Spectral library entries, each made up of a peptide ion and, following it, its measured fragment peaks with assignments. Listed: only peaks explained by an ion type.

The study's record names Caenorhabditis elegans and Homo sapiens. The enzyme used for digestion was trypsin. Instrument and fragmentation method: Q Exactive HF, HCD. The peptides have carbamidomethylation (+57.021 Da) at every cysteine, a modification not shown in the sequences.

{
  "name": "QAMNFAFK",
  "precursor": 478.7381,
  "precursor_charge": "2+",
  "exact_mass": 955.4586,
  "ms2": [
  {"mz": 84.045, "rel": 30, "annotation": "imm Q-NH3"},
  {"mz": 84.081, "rel": 48, "annotation": "imm K-NH3"},
  {"mz": 87.056, "rel": 8, "annotation": "imm N"},
  {"mz": 101.071, "rel": 17, "annotation": "a1"},
  {"mz": 101.108, "rel": 5, "annotation": "imm K"},
  {"mz": 104.053, "rel": 49, "annotation": "imm M"},
  {"mz": 120.081, "rel": 100, "annotation": "imm F"},
  {"mz": 129.102, "rel": 89, "annotation": "y1-H2O"},
  {"mz": 130.086, "rel": 51, "annotation": "y1-NH3"},
  {"mz": 147.113, "rel": 92, "annotation": "y1"},
  {"mz": 172.108, "rel": 9, "annotation": "a2"},
  {"mz": 182.093, "rel": 14, "annotation": "b2-H2O"},
  {"mz": 183.076, "rel": 7, "annotation": "b2-NH3"},
  {"mz": 200.104, "rel": 4, "annotation": "b2"},
  {"mz": 276.171, "rel": 4, "annotation": "y2-H2O"},
  {"mz": 294.181, "rel": 33, "annotation": "y2"},
  {"mz": 314.116, "rel": 6, "annotation": "b3-NH3"},
  {"mz": 333.157, "rel": 9, "annotation": "int(NFA)"},
  {"mz": 365.219, "rel": 15, "annotation": "y3"},
  {"mz": 393.159, "rel": 6, "annotation": "int(MNF)"},
  {"mz": 427.174, "rel": 11, "annotation": "b4-H2O"},
  {"mz": 469.730, "rel": 11, "annotation": "prec-H2O²⁺"},
  {"mz": 512.286, "rel": 12, "annotation": "y4"},
  {"mz": 574.245, "rel": 17, "annotation": "b5-H2O"},
  {"mz": 575.232, "rel": 7, "annotation": "b5-NH3"},
  {"mz": 609.307, "rel": 6, "annotation": "y5-NH3"},
  {"mz": 626.330, "rel": 11, "annotation": "y5"},
  {"mz": 645.283, "rel": 16, "annotation": "b6-H2O"},
  {"mz": 757.369, "rel": 7, "annotation": "y6"}
]
}
Confidence: secure

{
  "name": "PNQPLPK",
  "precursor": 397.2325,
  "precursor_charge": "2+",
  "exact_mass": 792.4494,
  "ms2": [
  {"mz": 70.066, "rel": 100, "annotation": "imm P"},
  {"mz": 84.045, "rel": 11, "annotation": "imm Q-NH3"},
  {"mz": 84.081, "rel": 28, "annotation": "imm K-NH3"},
  {"mz": 86.097, "rel": 44, "annotation": "imm L/I"},
  {"mz": 87.056, "rel": 3, "annotation": "imm N"},
  {"mz": 101.071, "rel": 7, "annotation": "imm Q"},
  {"mz": 101.108, "rel": 4, "annotation": "imm K"},
  {"mz": 129.102, "rel": 32, "annotation": "y1-H2O"},
  {"mz": 130.087, "rel": 19, "annotation": "y1-NH3"},
  {"mz": 147.113, "rel": 31, "annotation": "y1"},
  {"mz": 183.149, "rel": 4, "annotation": "int(PL-CO)"},
  {"mz": 184.108, "rel": 6, "annotation": "a2"},
  {"mz": 211.144, "rel": 6, "annotation": "int(PL)"},
  {"mz": 212.103, "rel": 23, "annotation": "b2"},
  {"mz": 226.118, "rel": 5, "annotation": "int(QP)"},
  {"mz": 226.156, "rel": 11, "annotation": "y2-H2O"},
  {"mz": 227.138, "rel": 2, "annotation": "y2-NH3"},
  {"mz": 243.109, "rel": 13, "annotation": "int(NQ)"},
  {"mz": 244.166, "rel": 62, "annotation": "y2"},
  {"mz": 312.164, "rel": 2, "annotation": "a3"},
  {"mz": 323.135, "rel": 7, "annotation": "b3-NH3"},
  {"mz": 339.201, "rel": 5, "annotation": "int(QPL)"},
  {"mz": 340.161, "rel": 22, "annotation": "b3"},
  {"mz": 357.251, "rel": 2, "annotation": "y3"},
  {"mz": 420.193, "rel": 2, "annotation": "b4-NH3"},
  {"mz": 437.214, "rel": 8, "annotation": "b4"},
  {"mz": 453.243, "rel": 2, "annotation": "int(NQPL)"},
  {"mz": 454.304, "rel": 11, "annotation": "y4"},
  {"mz": 522.302, "rel": 2, "annotation": "a5"},
  {"mz": 550.299, "rel": 3, "annotation": "b5"},
  {"mz": 565.337, "rel": 4, "annotation": "y5-NH3"},
  {"mz": 696.405, "rel": 8, "annotation": "y6"}
]
}
Confidence: secure

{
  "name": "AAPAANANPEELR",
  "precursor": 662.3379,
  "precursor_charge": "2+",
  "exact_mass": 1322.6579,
  "ms2": [
  {"mz": 102.056, "rel": 9, "annotation": "imm E"},
  {"mz": 115.087, "rel": 21, "annotation": "a2"},
  {"mz": 141.102, "rel": 72, "annotation": "int(AP-CO)"},
  {"mz": 143.082, "rel": 16, "annotation": "b2"},
  {"mz": 158.092, "rel": 5, "annotation": "y1-NH3"},
  {"mz": 169.097, "rel": 100, "annotation": "int(AP)"},
  {"mz": 175.119, "rel": 36, "annotation": "y1"},
  {"mz": 186.088, "rel": 10, "annotation": "int(AN)"},
  {"mz": 199.108, "rel": 5, "annotation": "int(PE-CO)"},
  {"mz": 212.103, "rel": 8, "annotation": "int(NP)"},
  {"mz": 227.102, "rel": 5, "annotation": "int(PE)"},
  {"mz": 240.134, "rel": 71, "annotation": "b3"},
  {"mz": 257.125, "rel": 7, "annotation": "int(AAN)"},
  {"mz": 283.143, "rel": 20, "annotation": "int(ANP)"},
  {"mz": 283.177, "rel": 6, "annotation": "a4"},
  {"mz": 288.203, "rel": 32, "annotation": "y2"},
  {"mz": 311.172, "rel": 18, "annotation": "b4"},
  {"mz": 328.162, "rel": 5, "annotation": "int(AANA)"},
  {"mz": 354.176, "rel": 24, "annotation": "int(PAAN)"},
  {"mz": 356.146, "rel": 4, "annotation": "int(PEE)"},
  {"mz": 382.212, "rel": 6, "annotation": "b5"},
  {"mz": 417.246, "rel": 11, "annotation": "y3"},
  {"mz": 425.218, "rel": 18, "annotation": "int(PAANA)"},
  {"mz": 479.227, "rel": 6, "annotation": "b6-NH3"},
  {"mz": 539.258, "rel": 8, "annotation": "int(PAANAN)"},
  {"mz": 582.786, "rel": 15, "annotation": "y11-NH3²⁺"},
  {"mz": 591.300, "rel": 60, "annotation": "y11²⁺"},
  {"mz": 626.315, "rel": 6, "annotation": "y5-NH3"},
  {"mz": 643.342, "rel": 80, "annotation": "y5"},
  {"mz": 740.361, "rel": 8, "annotation": "y6-NH3"},
  {"mz": 757.385, "rel": 49, "annotation": "y6"},
  {"mz": 828.424, "rel": 37, "annotation": "y7"},
  {"mz": 925.439, "rel": 5, "annotation": "y8-NH3"},
  {"mz": 942.467, "rel": 63, "annotation": "y8"},
  {"mz": 996.475, "rel": 6, "annotation": "y9-NH3"},
  {"mz": 1013.504, "rel": 75, "annotation": "y9"},
  {"mz": 1067.508, "rel": 4, "annotation": "y10-NH3"},
  {"mz": 1084.540, "rel": 47, "annotation": "y10"},
  {"mz": 1181.595, "rel": 14, "annotation": "y11"}
]
}
Confidence: secure

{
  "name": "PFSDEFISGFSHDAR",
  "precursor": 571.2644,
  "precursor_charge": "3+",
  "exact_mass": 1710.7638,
  "ms2": [
  {"mz": 120.081, "rel": 100, "annotation": "imm F"},
  {"mz": 173.129, "rel": 10, "annotation": "int(IS-CO)"},
  {"mz": 175.119, "rel": 17, "annotation": "y1"},
  {"mz": 183.113, "rel": 7, "annotation": "int(IS-H2O)"},
  {"mz": 201.124, "rel": 14, "annotation": "int(IS)"},
  {"mz": 203.066, "rel": 16, "annotation": "int(SD)"},
  {"mz": 207.113, "rel": 6, "annotation": "int(FS-CO)"},
  {"mz": 217.082, "rel": 4, "annotation": "int(DE-CO)"},
  {"mz": 217.134, "rel": 50, "annotation": "a2"},
  {"mz": 225.098, "rel": 6, "annotation": "int(SH)"},
  {"mz": 233.165, "rel": 9, "annotation": "int(FI-CO)"},
  {"mz": 235.109, "rel": 7, "annotation": "int(FS)"},
  {"mz": 245.077, "rel": 12, "annotation": "int(DE)"},
  {"mz": 245.127, "rel": 15, "annotation": "b2"},
  {"mz": 246.156, "rel": 50, "annotation": "y2"},
  {"mz": 249.124, "rel": 6, "annotation": "int(EF-CO)"},
  {"mz": 249.624, "rel": 9, "annotation": "y4²⁺"},
  {"mz": 253.095, "rel": 5, "annotation": "int(HD)"},
  {"mz": 261.160, "rel": 4, "annotation": "int(FI)"},
  {"mz": 277.118, "rel": 8, "annotation": "int(EF)"},
  {"mz": 293.140, "rel": 8, "annotation": "y5²⁺"},
  {"mz": 332.110, "rel": 24, "annotation": "int(SDE)"},
  {"mz": 332.161, "rel": 6, "annotation": "b3"},
  {"mz": 350.134, "rel": 5, "annotation": "int(FSD)"},
  {"mz": 361.184, "rel": 7, "annotation": "y3"},
  {"mz": 366.674, "rel": 4, "annotation": "y6²⁺"},
  {"mz": 392.145, "rel": 5, "annotation": "int(DEF)"},
  {"mz": 429.179, "rel": 5, "annotation": "b4-H2O"},
  {"mz": 438.700, "rel": 9, "annotation": "y8²⁺"},
  {"mz": 447.188, "rel": 12, "annotation": "b4"},
  {"mz": 479.173, "rel": 14, "annotation": "int(FSDE)"},
  {"mz": 498.247, "rel": 11, "annotation": "y4"},
  {"mz": 576.229, "rel": 12, "annotation": "b5"},
  {"mz": 585.275, "rel": 20, "annotation": "y5"},
  {"mz": 695.299, "rel": 6, "annotation": "a6"},
  {"mz": 723.301, "rel": 10, "annotation": "b6"},
  {"mz": 732.344, "rel": 7, "annotation": "y6"},
  {"mz": 789.364, "rel": 23, "annotation": "y7"},
  {"mz": 859.378, "rel": 4, "annotation": "y8-NH3"},
  {"mz": 876.396, "rel": 55, "annotation": "y8"},
  {"mz": 989.476, "rel": 14, "annotation": "y9"},
  {"mz": 1136.547, "rel": 6, "annotation": "y10"}
]
}
Confidence: secure

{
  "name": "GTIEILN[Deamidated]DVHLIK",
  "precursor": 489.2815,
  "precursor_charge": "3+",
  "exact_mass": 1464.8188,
  "ms2": [
  {"mz": 102.056, "rel": 10, "annotation": "imm E"},
  {"mz": 110.072, "rel": 22, "annotation": "imm H"},
  {"mz": 129.102, "rel": 17, "annotation": "y1-H2O"},
  {"mz": 130.086, "rel": 20, "annotation": "y1-NH3"},
  {"mz": 131.082, "rel": 49, "annotation": "a2"},
  {"mz": 141.065, "rel": 21, "annotation": "b2-H2O"},
  {"mz": 147.113, "rel": 39, "annotation": "y1"},
  {"mz": 159.077, "rel": 41, "annotation": "b2"},
  {"mz": 187.144, "rel": 23, "annotation": "y3²⁺"},
  {"mz": 254.150, "rel": 44, "annotation": "b3-H2O"},
  {"mz": 255.673, "rel": 4, "annotation": "y4²⁺"},
  {"mz": 260.196, "rel": 13, "annotation": "y2"},
  {"mz": 272.161, "rel": 7, "annotation": "b3"},
  {"mz": 305.208, "rel": 9, "annotation": "y5²⁺"},
  {"mz": 344.144, "rel": 9, "annotation": "int(LN[Deamidated]D)"},
  {"mz": 350.220, "rel": 15, "annotation": "int(VHL)"},
  {"mz": 356.219, "rel": 11, "annotation": "int(IEI)"},
  {"mz": 364.233, "rel": 12, "annotation": "int(HLI)"},
  {"mz": 373.283, "rel": 14, "annotation": "y3"},
  {"mz": 383.192, "rel": 12, "annotation": "b4-H2O"},
  {"mz": 401.202, "rel": 8, "annotation": "b4"},
  {"mz": 420.234, "rel": 27, "annotation": "y7²⁺"},
  {"mz": 465.246, "rel": 8, "annotation": "int(DVHL)"},
  {"mz": 467.191, "rel": 32, "annotation": "int(N[Deamidated]DVH)"},
  {"mz": 468.271, "rel": 5, "annotation": "y8-NH3²⁺"},
  {"mz": 476.776, "rel": 12, "annotation": "y8²⁺"},
  {"mz": 496.277, "rel": 5, "annotation": "b5-H2O"},
  {"mz": 510.342, "rel": 32, "annotation": "y4"},
  {"mz": 609.410, "rel": 29, "annotation": "y5"},
  {"mz": 724.430, "rel": 23, "annotation": "y6"},
  {"mz": 822.432, "rel": 6, "annotation": "y7-NH3"},
  {"mz": 839.465, "rel": 100, "annotation": "y7"},
  {"mz": 952.550, "rel": 50, "annotation": "y8"},
  {"mz": 1065.634, "rel": 9, "annotation": "y9"}
]
}
Confidence: secure